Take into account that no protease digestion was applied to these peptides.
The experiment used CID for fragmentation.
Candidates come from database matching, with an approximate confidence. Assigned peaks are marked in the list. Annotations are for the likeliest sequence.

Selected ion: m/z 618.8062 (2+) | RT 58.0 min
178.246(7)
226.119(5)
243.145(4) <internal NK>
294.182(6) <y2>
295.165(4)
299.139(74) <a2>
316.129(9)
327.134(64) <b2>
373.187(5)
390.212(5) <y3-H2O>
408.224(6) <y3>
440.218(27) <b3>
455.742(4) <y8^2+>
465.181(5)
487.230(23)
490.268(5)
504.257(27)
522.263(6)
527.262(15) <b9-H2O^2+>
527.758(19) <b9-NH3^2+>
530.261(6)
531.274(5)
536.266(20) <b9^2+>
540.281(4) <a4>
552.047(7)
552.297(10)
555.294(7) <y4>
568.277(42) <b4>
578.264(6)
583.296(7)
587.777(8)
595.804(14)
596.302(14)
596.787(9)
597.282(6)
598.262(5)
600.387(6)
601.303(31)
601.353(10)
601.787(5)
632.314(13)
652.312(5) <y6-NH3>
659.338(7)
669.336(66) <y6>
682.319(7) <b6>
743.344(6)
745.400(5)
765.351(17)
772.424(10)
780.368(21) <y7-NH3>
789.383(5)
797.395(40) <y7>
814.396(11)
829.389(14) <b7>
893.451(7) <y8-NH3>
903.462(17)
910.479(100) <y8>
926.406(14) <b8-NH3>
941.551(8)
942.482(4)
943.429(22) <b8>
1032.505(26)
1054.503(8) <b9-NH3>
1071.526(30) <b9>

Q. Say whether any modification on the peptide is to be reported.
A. No reportable modification.

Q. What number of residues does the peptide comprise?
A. Peptide length = 10 residues.

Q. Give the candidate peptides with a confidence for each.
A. YYLQGGFNKF [very strong, 99%]

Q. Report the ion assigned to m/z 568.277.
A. The peak at m/z 568.277 is b4: the first 4 residues (YYLQ), charge 1+.

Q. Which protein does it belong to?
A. Dual specificity protein phosphatase 7 (DUSP7, Q16829), residues 169 to 178.